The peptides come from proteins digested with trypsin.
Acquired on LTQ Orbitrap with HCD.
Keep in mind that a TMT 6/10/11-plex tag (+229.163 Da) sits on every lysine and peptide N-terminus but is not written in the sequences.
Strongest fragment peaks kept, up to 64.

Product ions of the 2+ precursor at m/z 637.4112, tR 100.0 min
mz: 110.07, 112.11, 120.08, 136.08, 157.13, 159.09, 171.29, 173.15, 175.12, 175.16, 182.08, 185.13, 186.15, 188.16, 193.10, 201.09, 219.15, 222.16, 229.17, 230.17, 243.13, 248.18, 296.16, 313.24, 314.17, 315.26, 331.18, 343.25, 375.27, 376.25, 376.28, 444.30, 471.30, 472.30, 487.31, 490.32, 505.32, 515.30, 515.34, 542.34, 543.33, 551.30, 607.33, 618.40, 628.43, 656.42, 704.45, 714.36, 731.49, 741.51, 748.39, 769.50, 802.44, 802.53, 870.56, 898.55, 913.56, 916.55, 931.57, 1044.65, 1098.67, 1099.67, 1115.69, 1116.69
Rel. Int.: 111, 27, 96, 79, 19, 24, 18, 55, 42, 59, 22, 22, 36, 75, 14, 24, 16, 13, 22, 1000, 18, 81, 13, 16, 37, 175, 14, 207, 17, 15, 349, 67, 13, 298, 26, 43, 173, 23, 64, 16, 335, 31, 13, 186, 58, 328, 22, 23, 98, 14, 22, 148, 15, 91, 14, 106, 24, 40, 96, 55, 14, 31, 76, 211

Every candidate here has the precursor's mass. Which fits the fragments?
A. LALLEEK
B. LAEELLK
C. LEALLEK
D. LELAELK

Answer: C, LEALLEK. b and y ions matched to peaks: 6 for A, 6 for B, 12 for C and 8 for D.

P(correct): 0.99
Labelled peaks: AL-CO internal (157.13), AL internal (185.13), EA internal (201.09), intact tag (230.17), LE internal (243.13), EAL-H2O internal (296.16), EAL internal (314.17), a1 (315.26), b1 (343.25), y1 (376.28), a2 (444.30), b2 (472.30), y2-H2O (487.31), y2 (505.32), a3 (515.34), b3 (543.33), y3 (618.40), a4 (628.43), b4 (656.42), y4 (731.49), a5 (741.51), b5 (769.50), y5 (802.53), b6 (898.55), y6-H2O (913.56), y6 (931.57)